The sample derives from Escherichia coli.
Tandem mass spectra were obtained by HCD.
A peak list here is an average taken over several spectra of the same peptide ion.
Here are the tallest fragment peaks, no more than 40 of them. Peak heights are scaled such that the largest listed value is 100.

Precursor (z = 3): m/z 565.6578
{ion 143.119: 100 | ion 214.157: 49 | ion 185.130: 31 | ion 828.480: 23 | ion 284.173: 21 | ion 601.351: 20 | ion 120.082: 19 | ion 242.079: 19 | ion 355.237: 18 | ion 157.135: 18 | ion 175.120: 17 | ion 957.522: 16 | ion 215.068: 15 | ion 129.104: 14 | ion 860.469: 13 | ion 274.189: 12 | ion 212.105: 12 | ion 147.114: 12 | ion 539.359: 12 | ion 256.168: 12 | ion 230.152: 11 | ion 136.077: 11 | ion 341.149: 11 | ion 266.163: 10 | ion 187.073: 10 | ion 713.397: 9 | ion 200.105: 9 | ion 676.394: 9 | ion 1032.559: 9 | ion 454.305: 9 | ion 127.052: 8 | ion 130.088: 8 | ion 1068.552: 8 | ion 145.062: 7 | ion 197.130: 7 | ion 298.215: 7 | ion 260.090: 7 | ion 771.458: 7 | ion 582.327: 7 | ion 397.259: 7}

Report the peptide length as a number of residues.
Residues: 16.

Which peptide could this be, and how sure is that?
(+57.02)-LAIALAQEGGIGFIHK, 0.99

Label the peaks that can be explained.
120.082 = imm. F | 129.104 = y1-H2O | 130.088 = y1-NH3 | 143.119 = a1 | 147.114 = y1 | 157.135 = int. AI-CO | 185.130 = int. AI | 187.073 = int. EG | 200.105 = int. AQ | 214.157 = a2 | 256.168 = int. AIA | 266.163 = y2-H2O | 284.173 = y2 | 298.215 = int. IAL | 355.237 = b3 | 397.259 = y3 | 539.359 = b5 | 601.351 = y5 | 771.458 = y7 | 828.480 = y8 | 957.522 = y9 | 1068.552 = y10-NH3

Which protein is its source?
Inosine-5'-monophosphate dehydrogenase (guaB, P0ADG7), residues 57 to 72.